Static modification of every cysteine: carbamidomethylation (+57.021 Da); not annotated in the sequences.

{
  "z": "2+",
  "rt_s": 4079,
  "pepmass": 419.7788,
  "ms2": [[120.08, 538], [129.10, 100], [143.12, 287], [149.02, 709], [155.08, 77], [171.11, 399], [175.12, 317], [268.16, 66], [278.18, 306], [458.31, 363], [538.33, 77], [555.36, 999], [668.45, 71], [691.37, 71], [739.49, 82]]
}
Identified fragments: 143.12 (a2+), 155.08 (int PG), 171.11 (b2+), 175.12 (y1+), 268.16 (int LPG), 278.18 (y5++), 458.31 (y4+), 538.33 (y5-NH3+), 555.36 (y5+), 668.45 (y6+), 739.49 (y7+)
Sequence: VALPGLIR (99%)
PTMs: none; Monoisotopic mass: 837.5436 Da; Precursor error: -0.7 ppm; Share of listed intensity explained: 68%; Backbone bonds with an ion: 5 of 7; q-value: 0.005; From protein: Uncharacterized protein (LOC101251044, A0A3Q7IJK5); Location: 51-58; Order taken from the database: G5-I7

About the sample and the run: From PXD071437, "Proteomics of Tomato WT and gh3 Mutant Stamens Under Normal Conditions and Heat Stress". Sampled organism(s): Solanum lycopersicum. The sample: strain: Micro-Tom; material: stamens from 10 mm floral buds. The enzyme used for digestion was trypsin. MS used: Q Exactive.